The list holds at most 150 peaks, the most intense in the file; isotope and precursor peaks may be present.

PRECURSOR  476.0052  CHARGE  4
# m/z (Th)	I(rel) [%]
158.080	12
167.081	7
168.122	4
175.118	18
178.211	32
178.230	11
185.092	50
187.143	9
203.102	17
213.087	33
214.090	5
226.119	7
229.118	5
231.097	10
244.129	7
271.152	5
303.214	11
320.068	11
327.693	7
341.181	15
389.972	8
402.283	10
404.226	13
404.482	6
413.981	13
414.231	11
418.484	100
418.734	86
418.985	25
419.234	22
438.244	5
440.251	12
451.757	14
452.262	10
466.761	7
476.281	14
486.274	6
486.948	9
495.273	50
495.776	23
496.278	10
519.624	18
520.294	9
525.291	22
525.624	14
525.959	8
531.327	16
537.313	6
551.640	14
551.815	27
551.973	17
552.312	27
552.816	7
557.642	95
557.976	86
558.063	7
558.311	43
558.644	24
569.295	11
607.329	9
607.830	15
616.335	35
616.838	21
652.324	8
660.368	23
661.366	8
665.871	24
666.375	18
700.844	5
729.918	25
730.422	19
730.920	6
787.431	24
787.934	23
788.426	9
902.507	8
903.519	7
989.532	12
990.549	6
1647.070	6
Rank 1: ETPDKVELSK[+114.0429]EEVKR (almost certain)
Molecular formula: C80H137N23O30
Calculated monoisotopic mass: 1899.9902 Da
Taxon: Homo sapiens
Measured neutral mass: 1899.992 Da
Order not fixed by the main ion series: E1-T2
Identified fragments:
ion	m/z
y1	175.118
a2	203.102
b2-H2O	213.087
b2-H2O 13C	214.090
internal VE	229.118
b2	231.097
internal DK	244.129
y2	303.214
internal PDK	341.181
y3	402.283
y13^4+	418.484
y13^4+ 13C	418.734
y13^4+ 13C2	418.985
y13^4+ 13C3	419.234
internal PDKV	440.251
y6^2+	451.757
y6^2+ 13C	452.262
y11^3+	486.948
y7^2+	495.273
y7^2+ 13C	495.776
y7^2+ 13C2	496.278
y12^3+	525.291
y12^3+ 13C	525.624
y12^3+ 13C2	525.959
y4	531.327
y8^2+	551.815
y8^2+ 13C	552.312
y8^2+ 13C2	552.816
y13^3+	557.642
y13^3+ 13C	557.976
y13^3+ 13C2	558.311
y13^3+ 13C3	558.644
internal PDKVE	569.295
y9-H2O^2+	607.329
y9^2+	616.335
y9^2+ 13C	616.838
b6-H2O	652.324
y5	660.368
y5 13C	661.366
y10^2+	665.871
y10^2+ 13C	666.375
y11^2+	729.918
y11^2+ 13C	730.422
y11^2+ 13C2	730.920
y12^2+	787.431
y12^2+ 13C	787.934
y6	902.507
y7	989.532

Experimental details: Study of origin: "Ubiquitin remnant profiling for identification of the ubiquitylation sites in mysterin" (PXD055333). Sample source (organism): Homo sapiens. Sample details: strain: HEK293T; material: cells; extract: K-ε-GG ubiquitin remnant peptide enrichment. The digestion used trypsin. Spectra from Orbitrap Fusion Lumos, fragmentation method HCD.